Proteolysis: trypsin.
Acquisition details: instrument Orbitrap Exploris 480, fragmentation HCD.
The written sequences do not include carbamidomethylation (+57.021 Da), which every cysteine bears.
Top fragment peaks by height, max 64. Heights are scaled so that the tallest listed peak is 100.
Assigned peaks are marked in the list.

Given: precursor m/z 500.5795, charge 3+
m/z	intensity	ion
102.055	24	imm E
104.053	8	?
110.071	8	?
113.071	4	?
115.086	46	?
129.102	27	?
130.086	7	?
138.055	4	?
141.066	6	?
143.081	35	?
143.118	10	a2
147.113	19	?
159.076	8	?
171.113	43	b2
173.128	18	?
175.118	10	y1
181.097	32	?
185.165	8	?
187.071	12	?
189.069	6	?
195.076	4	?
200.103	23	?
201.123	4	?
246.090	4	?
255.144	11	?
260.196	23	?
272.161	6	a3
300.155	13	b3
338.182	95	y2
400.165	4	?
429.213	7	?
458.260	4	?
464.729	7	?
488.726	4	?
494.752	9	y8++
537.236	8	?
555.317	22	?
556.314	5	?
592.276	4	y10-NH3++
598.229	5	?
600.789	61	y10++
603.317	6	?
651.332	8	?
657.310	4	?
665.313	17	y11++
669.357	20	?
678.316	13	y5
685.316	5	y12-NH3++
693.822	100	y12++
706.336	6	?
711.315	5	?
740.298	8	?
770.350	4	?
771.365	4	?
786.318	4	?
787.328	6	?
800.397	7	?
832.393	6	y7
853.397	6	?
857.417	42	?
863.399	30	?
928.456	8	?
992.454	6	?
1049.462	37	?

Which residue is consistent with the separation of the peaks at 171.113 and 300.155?
The gap is 129.042, which matches glutamate (E), residue mass 129.043.

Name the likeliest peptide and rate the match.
{"IGEPDRGPPQDYR": 0.99}

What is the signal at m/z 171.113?
Ion: b2. m/z: 171.113. Corresponds to the first 2 residues (IG), charge 1+.

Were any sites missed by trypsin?
Yes: after R6 (1 in all).

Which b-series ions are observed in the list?
b2 and b3.